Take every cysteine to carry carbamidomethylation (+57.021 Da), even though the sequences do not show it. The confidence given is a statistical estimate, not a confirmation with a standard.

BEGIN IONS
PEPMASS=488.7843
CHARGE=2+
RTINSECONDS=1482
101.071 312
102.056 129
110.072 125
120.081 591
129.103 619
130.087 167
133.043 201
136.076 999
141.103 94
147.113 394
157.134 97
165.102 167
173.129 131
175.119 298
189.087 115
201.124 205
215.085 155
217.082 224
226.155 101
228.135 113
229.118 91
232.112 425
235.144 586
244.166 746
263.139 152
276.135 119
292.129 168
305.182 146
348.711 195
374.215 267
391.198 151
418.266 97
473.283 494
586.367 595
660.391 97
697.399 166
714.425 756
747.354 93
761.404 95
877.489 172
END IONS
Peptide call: VYQIVAQR
Chance of being right: 0.99
Molecular formula: C44H73N13O12
Mass error: +4.0 ppm
Bond coverage: 6 of 7
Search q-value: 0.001
Protein match: Uncharacterized protein LOC116300680 isoform X1 (LOC116300680, A0A6P8IFD1)
Location: 1013-1020
Precursor neutral mass: 975.554 Da
Fragment annotation:
101.071: Imm-Q
136.076: Imm-Y
175.119: y1
235.144: a2
263.139: b2
292.129: int. YQ
374.215: y3
391.198: b3
473.283: y4
586.367: y5
697.399: y6-NH3
714.425: y6
877.489: y7

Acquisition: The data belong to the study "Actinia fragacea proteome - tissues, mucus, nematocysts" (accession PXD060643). The sample material stems from Actinia fragacea. Sample details: extract: SDT buffer protein extract, trypsin digest. Protein cleavage by trypsin. Which instrument and fragmentation? Q Exactive HF and HCD.